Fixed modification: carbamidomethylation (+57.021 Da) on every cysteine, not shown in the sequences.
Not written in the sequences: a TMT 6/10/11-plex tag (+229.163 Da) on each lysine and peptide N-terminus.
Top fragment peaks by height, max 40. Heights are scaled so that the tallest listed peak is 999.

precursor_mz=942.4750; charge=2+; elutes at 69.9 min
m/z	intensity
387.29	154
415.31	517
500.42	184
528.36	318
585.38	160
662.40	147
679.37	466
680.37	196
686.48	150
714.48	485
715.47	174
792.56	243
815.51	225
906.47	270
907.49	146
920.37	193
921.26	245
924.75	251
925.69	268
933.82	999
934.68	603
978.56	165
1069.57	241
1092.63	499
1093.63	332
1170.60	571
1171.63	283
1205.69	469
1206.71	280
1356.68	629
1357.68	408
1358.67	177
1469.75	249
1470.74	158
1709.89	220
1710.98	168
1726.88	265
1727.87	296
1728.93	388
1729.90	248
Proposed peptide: GQIGETYNIGGFNER
Est. probability: 99%
Not ruled out: none close
Modified residues: only the fixed ones
Molecular formula: C79[13C]4H127N22[15N]O27
Share of listed intensity explained: 76%
Protein: dTDP-glucose 4,6-dehydratase (Synpcc7942_2100, Q31LD9)
Location: 242-256
Order not fixed by the main ion series: G1-Q2, G10-E14
Peak assignments: {"y6": 679.37, "y7": 792.56, "y8": 906.47, "y9": 1069.57, "y10": 1170.60, "y12": 1356.68, "y13": 1469.75, "b2": 415.31, "b3": 528.36, "b4": 585.38, "b5": 714.48, "b6": 815.51, "b7": 978.56, "b8": 1092.63, "b9": 1205.69, "b14": 1709.89, "y6-NH3": 662.40, "a2": 387.29, "a3": 500.42, "a5": 686.48, "precursor-H2O(2+)": 933.82, "y6 13C": 680.37, "b5 13C": 715.47, "y8 13C": 907.49, "b8 13C": 1093.63, "y10 13C": 1171.63, "b9 13C": 1206.71, "y12 13C": 1357.68, "y13 13C": 1470.74, "b14 13C": 1710.98}

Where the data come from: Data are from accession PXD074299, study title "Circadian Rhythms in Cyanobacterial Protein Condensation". Species of origin: Synechococcus elongatus PCC 7942 = FACHB-805. Recorded for this sample: strain: PCC 7942; time: dawn; extract: insoluble pellet fraction. Protease for the digest: trypsin. Fragment spectra were generated by CID and measured on Orbitrap Fusion Lumos. Expect fragment mass errors of up to 0.5 m/z.